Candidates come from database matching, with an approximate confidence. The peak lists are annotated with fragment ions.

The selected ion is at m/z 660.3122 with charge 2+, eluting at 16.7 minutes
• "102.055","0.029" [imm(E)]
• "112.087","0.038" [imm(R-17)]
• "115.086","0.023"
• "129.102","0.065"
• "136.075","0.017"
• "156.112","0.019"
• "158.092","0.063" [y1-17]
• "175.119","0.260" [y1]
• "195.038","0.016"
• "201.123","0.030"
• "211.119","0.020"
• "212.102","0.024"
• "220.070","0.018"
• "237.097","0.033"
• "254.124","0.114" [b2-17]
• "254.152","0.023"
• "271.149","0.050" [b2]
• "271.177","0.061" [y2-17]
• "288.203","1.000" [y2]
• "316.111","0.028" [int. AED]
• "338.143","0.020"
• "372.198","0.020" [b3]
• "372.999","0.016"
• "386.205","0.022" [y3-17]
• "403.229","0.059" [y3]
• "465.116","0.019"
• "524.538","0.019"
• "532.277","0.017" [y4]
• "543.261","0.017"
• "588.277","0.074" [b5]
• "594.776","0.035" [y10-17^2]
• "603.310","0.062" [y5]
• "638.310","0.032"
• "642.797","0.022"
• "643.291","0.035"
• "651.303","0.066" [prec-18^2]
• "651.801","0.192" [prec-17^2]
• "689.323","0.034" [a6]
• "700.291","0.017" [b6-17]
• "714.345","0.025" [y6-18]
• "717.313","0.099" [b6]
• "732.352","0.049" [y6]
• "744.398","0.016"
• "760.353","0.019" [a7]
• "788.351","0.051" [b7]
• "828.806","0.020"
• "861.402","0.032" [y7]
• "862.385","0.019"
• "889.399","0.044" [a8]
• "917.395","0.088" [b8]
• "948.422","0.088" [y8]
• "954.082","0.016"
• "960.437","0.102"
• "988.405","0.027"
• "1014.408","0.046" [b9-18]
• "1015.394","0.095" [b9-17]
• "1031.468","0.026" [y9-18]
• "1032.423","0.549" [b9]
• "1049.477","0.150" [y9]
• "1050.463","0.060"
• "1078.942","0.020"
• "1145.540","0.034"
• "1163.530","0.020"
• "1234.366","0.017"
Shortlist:
1. NRTSEEAEDLR: 99%
Molecular formula: C51H86N18O23
Monoisotopic mass: 1318.6113 Da
Bonds covered: 9 of 10
Observed mass: 1318.610 Da

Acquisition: Experimental condition: run type: standard. Fragmentation mode: HCD. Source: synthetic peptides.